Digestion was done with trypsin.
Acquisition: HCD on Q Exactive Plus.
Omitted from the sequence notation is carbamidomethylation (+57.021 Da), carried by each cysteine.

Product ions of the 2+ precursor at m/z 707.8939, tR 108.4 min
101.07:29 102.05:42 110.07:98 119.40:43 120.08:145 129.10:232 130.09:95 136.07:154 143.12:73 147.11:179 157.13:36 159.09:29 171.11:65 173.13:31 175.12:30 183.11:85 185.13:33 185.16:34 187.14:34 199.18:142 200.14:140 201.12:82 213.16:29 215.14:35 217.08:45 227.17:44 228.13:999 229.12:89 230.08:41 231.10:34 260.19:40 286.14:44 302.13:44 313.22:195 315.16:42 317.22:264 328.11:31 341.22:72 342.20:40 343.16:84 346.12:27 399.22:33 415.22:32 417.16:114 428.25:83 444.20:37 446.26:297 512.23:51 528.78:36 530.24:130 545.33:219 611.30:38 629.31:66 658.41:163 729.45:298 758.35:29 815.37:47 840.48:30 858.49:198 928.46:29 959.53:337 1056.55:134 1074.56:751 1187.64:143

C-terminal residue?
K = lysine.

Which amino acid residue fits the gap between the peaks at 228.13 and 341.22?
Gap: 113.09 | Match: leucine or isoleucine (L/I) | Residue mass: 113.08

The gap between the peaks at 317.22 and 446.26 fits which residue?
Observed difference: 129.04. Matching residue: glutamate (E). Residue mass: 129.04.

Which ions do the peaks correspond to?
m/z 147.11: y1
m/z 260.19: y2
m/z 317.22: y3
m/z 446.26: y4
m/z 545.33: y5
m/z 658.41: y6
m/z 729.45: y7
m/z 858.49: y8
m/z 959.53: y9
m/z 1074.56: y10
m/z 1187.64: y11
m/z 228.13: b3
m/z 341.22: b4
m/z 129.10: y1-H2O
m/z 130.09: y1-NH3
m/z 428.25: y4-H2O
m/z 840.48: y8-H2O
m/z 1056.55: y10-H2O
m/z 528.78: y10-H2O²⁺
m/z 200.14: a3
m/z 313.22: a4
m/z 143.12: internal-GL-CO
m/z 157.13: internal-AL-CO
m/z 171.11: internal-GL
m/z 185.13: internal-AL
m/z 185.16: internal-LV-CO
m/z 199.18: internal-LI-CO
m/z 201.12: internal-ID-CO
m/z 213.16: internal-LV
m/z 217.08: internal-DT
m/z 227.17: internal-LI
m/z 229.12: internal-ID
m/z 231.10: internal-TE
m/z 286.14: internal-VEG
m/z 302.13: internal-TEA
m/z 328.11: internal-DTE-H2O
m/z 342.20: internal-LID
m/z 346.12: internal-DTE
m/z 399.22: internal-GLID
m/z 415.22: internal-TEAL
m/z 417.16: internal-DTEA
m/z 102.05: immonium E

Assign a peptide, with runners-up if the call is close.
GGLIDTEALVEGLK (99%)

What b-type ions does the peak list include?
b3 and b4.

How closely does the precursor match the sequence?
The m/z calculates to 707.8930, so the error is +1.2 ppm.

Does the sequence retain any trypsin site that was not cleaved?
No site was missed.

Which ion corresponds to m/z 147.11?
That's y1 at m/z 147.11, in other words the last residue (K), charge 1+.